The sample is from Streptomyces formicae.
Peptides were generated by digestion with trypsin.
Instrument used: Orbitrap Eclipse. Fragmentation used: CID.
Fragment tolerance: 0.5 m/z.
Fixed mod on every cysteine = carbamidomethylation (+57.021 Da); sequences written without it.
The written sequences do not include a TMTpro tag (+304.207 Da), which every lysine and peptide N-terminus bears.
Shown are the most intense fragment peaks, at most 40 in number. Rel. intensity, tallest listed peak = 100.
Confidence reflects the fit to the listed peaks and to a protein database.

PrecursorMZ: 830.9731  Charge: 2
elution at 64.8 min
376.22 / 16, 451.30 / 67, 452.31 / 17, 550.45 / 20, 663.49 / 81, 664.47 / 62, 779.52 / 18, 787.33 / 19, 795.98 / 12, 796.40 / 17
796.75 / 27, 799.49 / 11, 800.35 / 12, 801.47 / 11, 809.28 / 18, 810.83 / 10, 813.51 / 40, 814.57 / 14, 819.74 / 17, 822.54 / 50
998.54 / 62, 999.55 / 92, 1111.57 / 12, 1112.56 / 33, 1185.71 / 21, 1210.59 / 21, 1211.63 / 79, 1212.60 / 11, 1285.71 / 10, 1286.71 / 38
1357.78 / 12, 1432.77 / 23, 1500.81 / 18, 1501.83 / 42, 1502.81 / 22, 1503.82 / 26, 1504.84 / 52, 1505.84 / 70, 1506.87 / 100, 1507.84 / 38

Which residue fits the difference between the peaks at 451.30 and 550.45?
The match is valine (V): gap 99.15, residue mass 99.07.

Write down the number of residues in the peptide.
It has 10 residues.

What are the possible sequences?
ATGEYGDLVK (99%)

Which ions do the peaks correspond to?
451.30 (y1) | 550.45 (y2) | 1285.71 (y9) | 376.22 (b1) | 1111.57 (b8) | 1210.59 (b9) | 663.49 (y3 or b4) | 998.54 (y6 or b7) | 452.31 (y1+i)

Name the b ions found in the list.
b1, b8 and b9.

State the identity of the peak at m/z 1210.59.
Identity of m/z 1210.59: b9 - the first 9 residues (ATGEYGDLV), charge 1+.

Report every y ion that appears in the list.
y1, y2 and y9.

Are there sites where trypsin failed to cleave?
No missed cleavages.